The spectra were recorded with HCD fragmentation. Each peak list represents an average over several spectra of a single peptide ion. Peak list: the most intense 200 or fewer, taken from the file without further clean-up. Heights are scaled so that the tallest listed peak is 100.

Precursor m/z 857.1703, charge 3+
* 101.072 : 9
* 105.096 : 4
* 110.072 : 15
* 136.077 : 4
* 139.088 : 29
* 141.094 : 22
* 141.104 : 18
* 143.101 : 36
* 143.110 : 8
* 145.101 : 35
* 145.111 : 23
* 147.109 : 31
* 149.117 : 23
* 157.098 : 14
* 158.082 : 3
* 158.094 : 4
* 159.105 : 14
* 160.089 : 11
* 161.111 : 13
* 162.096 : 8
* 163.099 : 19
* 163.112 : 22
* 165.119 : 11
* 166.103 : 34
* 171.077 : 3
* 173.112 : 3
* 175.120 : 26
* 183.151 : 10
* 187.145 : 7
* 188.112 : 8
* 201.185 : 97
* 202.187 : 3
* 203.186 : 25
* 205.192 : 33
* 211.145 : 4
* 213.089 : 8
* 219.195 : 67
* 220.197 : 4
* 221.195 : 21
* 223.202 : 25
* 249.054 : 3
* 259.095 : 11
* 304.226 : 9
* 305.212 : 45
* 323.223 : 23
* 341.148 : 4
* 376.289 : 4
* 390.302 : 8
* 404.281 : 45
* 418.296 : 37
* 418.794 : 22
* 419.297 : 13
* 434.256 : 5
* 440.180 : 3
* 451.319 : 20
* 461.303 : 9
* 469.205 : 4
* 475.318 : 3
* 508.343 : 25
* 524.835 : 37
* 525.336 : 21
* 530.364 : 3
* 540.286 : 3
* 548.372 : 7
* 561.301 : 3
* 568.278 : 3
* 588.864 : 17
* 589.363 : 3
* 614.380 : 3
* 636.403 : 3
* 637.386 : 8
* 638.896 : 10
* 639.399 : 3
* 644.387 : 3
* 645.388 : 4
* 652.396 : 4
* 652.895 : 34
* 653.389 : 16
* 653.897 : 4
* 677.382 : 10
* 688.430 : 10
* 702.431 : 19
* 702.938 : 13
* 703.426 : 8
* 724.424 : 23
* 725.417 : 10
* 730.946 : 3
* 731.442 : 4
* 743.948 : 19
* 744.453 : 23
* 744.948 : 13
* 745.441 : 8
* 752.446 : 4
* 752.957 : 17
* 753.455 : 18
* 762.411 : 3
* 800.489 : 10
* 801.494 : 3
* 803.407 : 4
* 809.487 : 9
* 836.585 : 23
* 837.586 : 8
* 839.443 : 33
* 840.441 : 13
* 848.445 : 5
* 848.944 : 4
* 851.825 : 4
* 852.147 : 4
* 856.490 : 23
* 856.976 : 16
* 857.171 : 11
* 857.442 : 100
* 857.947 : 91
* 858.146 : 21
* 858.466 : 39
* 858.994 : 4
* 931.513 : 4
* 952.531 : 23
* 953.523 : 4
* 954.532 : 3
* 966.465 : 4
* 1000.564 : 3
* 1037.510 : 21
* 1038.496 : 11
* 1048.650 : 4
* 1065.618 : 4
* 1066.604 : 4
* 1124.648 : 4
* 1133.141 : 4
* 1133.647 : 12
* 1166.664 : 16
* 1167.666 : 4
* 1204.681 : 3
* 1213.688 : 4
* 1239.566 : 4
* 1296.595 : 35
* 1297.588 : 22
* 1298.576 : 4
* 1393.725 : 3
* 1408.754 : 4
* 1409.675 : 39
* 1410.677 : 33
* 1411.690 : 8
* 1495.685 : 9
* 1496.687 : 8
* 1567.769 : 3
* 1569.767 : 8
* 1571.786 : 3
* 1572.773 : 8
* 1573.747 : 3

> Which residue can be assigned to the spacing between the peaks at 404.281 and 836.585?
Observed 432.304, residue mass 432.300, matched to lysine (K) with an iTRAQ 8-plex tag.

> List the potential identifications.
(+304.21)-VK(+304.21)PN(+0.98)QQVTIIDSEGK(+304.21) (very strong)

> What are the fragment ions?
404.281 b1, 305.212 tag ion, 524.835 b4²⁺, 652.895 b6²⁺, 839.443 y5, 508.343 y2, 724.424 y4, 952.531 y6, 744.453 b8-H2O²⁺ M+1, 836.585 b2, 525.336 b4²⁺ M+1, 451.319 y1, 702.431 b7²⁺, 743.948 b8-H2O²⁺, 753.455 b8²⁺ M+1, 588.864 b5²⁺, 752.957 b8²⁺, 1166.664 y8, 653.389 b6²⁺ M+1, 702.938 b7²⁺ M+1, 840.441 y5 M+1, 744.948 b8-H2O²⁺ M+2, 857.171 precursor³⁺, 800.489 b9-H2O²⁺, 725.417 y4 M+1, 101.072 imm Q, 809.487 b9²⁺, 745.441 b8-H2O²⁺ M+3, 637.386 y3, 837.586 b2 M+1, 645.388 int. K(+304.21)PN(+0.98), 953.523 y6 M+1, 1065.618 y7, 1167.666 y8 M+1, 469.205 int. PN(+0.98)QQ, 1066.604 y7 M+1, 341.148 int. PN(+0.98)Q, 376.289 a1, 653.897 b6²⁺ M+2, 954.532 y6 M+2, 589.363 b5²⁺ M+1, 644.387 b6-NH3²⁺, 568.278 int. PN(+0.98)QQV